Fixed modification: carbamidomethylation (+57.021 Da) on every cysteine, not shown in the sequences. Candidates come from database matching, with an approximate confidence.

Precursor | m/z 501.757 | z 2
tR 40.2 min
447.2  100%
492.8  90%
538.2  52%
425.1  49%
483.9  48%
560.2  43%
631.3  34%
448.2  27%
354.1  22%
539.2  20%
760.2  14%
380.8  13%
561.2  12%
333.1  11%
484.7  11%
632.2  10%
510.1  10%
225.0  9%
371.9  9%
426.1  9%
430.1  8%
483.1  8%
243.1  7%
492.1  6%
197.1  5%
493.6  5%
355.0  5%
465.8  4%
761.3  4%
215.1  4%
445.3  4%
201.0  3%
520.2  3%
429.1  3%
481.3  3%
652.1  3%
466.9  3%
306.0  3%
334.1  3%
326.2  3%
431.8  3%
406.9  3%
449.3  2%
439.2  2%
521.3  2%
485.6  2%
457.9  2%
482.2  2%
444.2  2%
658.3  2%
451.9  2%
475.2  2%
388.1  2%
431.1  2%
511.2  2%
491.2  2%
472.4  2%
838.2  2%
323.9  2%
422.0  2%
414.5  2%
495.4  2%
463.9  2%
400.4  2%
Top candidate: ELEAINGEK (0.99)
PTMs: none
Precursor neutral mass: 1001.499 Da
Assignments: 447.2 (y4) | 492.8 (precursor-H2O^2) | 538.2 (b5-H2O) | 425.1 (b4-H2O) | 560.2 (y5) | 631.3 (y6) | 448.2 (y4 iso1) | 354.1 (b3-H2O) | 539.2 (b5-H2O iso1) | 760.2 (y7) | 380.8 (y7^2) | 561.2 (y5 iso1) | 333.1 (y3) | 632.2 (y6 iso1) | 225.0 (b2-H2O) | 426.1 (b4-H2O iso1) | 430.1 (y4-NH3) | 243.1 (b2) | 355.0 (b3-H2O iso1) | 761.3 (y7 iso1) | 215.1 (a2) | 429.1 (y4-H2O) | 431.1 (y4-NH3 iso1)

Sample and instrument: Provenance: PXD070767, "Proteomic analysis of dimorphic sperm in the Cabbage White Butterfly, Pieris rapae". The sample was taken from Pieris rapae rapae. Sample details: health: wild-caught adult male. Proteins were proteolysed with trypsin. Fragmentation by CID; spectra measured on Orbitrap Fusion Lumos. Fragment m/z values are accurate only to about 0.5.